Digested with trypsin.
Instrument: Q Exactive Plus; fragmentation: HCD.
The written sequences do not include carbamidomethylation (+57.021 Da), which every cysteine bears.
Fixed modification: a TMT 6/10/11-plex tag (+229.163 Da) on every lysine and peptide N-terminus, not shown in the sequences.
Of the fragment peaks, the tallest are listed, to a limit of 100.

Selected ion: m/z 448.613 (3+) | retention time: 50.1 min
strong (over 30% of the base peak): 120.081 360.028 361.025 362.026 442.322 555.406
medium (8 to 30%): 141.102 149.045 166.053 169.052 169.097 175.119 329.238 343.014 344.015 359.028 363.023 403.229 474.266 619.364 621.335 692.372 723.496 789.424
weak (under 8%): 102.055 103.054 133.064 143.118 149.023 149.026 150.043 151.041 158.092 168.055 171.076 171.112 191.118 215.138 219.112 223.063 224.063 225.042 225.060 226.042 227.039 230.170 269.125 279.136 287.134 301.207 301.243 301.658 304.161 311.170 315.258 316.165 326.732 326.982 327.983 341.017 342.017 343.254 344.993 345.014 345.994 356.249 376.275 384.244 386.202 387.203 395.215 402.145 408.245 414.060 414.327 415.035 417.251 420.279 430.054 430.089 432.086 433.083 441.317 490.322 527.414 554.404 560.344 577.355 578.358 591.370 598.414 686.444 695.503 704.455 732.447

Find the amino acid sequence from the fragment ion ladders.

Neutral mass 1342.817 Da (precursor m/z 448.613, 3+).

The y series is read from the C-terminus and starts from water plus a proton (19.018):
y1 175.119: +156.101 = R
y2 304.161: +129.042 = E
y3 403.229: +99.068 = V
y4 474.266: +71.037 = A
y5 621.335: +147.069 = F
y6 692.372: +71.037 = A
y7 789.424: +97.052 = P
Delta mass, final y ion to intact peptide (MH+): 554.40 = a gap, not read here

Stepping through the b ions from the N-terminus, beginning from a proton (1.007):
b1 329.238: +328.231 = V with the terminal +229.16
b2 442.322: +113.084 = L/I
b3 555.406: +113.084 = L/I
b5 723.496: +168.090 = possibly A + P

The assignment is VIIPAFAVER, and calculation gives its mass as 1342.818 Da. The ladders do not distinguish L from I.

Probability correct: 99%
Annotation: 175.12 = y_1; 304.16 = y_2; 403.23 = y_3; 474.27 = y_4; 621.34 = y_5; 311.17 = y_5^2; 692.37 = y_6; 789.42 = y_7; 395.22 = y_7^2; 329.24 = b_1; 442.32 = b_2; 555.41 = b_3; 723.50 = b_5; 158.09 = y_1-NH3; 287.13 = y_2-NH3; 386.20 = y_3-NH3; 301.24 = a_1; 414.33 = a_2; 527.41 = a_3; 695.50 = a_5; 316.17 = internal PAF; 387.20 = internal PAFA; 102.06 = immonium E; 120.08 = immonium F; 230.17 = cleaved tag